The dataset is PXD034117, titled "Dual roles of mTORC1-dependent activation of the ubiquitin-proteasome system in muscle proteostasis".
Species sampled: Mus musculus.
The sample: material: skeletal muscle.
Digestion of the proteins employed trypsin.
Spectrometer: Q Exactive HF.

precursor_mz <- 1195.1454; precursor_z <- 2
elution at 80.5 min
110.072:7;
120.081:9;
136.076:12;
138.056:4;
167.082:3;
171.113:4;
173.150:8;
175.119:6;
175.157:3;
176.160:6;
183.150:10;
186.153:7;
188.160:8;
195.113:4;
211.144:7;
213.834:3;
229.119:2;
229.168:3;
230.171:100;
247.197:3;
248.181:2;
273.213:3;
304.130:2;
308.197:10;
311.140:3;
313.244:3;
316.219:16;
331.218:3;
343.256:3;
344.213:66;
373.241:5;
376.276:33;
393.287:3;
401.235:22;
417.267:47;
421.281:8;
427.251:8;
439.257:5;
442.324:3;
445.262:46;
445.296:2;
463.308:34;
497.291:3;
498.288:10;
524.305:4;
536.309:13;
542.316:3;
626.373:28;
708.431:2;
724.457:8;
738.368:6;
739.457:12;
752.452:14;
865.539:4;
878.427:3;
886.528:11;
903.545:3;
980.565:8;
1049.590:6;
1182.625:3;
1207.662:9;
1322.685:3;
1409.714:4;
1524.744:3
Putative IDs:
1. [+229.1629]-NTPPILDSDGTYFLYSK[+229.1629] (prob. 99%)
Chemical formula: C105[13C]8H171N21[15N]2O33
Calculated monoisotopic mass: 2388.2619 Da
Error: +6.0 ppm
Share of listed intensity explained: 80%
Bond coverage: 14 of 16
Measured neutral mass: 2388.276 Da
Residues the ladder does not order: P4-I5, G10-T11
Annotation: y1 = 376.276 | y2 = 463.308 | y3 = 626.373 | y4 = 739.457 | y5 = 886.528 | y6 = 1049.590 | y8 = 1207.662 | y9 = 1322.685 | y10 = 1409.714 | y11 = 1524.744 | b1 = 344.213 | b2 = 445.262 | b3 = 542.316 | b5 = 752.452 | b6 = 865.539 | b7 = 980.565 | b9 = 1182.625 | y2-H2O = 445.296 | b2-H2O = 427.251 | b3-H2O = 524.305 | a1 = 316.219 | a2 = 417.267 | a5 = 724.457 | internal-PI-CO = 183.150 | internal-PP = 195.113 | internal-PI = 211.144 | internal-LD = 229.119 | internal-PPI = 308.197 | internal-YF = 311.140 | internal-PPIL = 421.281 | internal-PILD = 439.257 | internal-PPILD = 536.309 | imm. F = 120.081 | imm. Y = 136.076 | intact tag = 230.171